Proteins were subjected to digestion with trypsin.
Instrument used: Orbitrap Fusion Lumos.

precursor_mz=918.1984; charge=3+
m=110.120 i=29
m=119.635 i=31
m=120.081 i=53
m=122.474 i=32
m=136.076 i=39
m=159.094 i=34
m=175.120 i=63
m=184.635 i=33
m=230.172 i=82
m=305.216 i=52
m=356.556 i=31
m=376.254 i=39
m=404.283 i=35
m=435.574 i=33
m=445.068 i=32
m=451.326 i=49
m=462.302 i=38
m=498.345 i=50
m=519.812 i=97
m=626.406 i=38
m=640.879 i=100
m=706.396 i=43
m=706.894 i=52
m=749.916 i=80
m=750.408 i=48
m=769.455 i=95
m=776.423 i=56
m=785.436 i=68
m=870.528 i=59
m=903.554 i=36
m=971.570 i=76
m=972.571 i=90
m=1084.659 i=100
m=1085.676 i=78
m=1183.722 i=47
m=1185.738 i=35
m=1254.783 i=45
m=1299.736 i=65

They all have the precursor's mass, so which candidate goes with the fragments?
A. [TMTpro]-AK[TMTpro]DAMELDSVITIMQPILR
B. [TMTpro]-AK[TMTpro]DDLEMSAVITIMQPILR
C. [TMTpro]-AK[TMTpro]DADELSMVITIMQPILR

The peptide is [TMTpro]-AK[TMTpro]DDLEMSAVITIMQPILR (B).

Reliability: almost certain, 99%
Annotated peaks: 175.120: y1; 305.216: whole tag; 376.254: b1; 462.302: b3++; 498.345: y4; 519.812: b4++; 626.406: y5; 640.879: b6++; 706.396: b7++; 706.894: b7++ M+1; 749.916: b8++; 776.423: b9-H2O++; 785.436: b9++; 870.528: y7; 971.570: y8; 972.571: y8 M+1; 1084.659: y9; 1183.722: y10; 1254.783: y11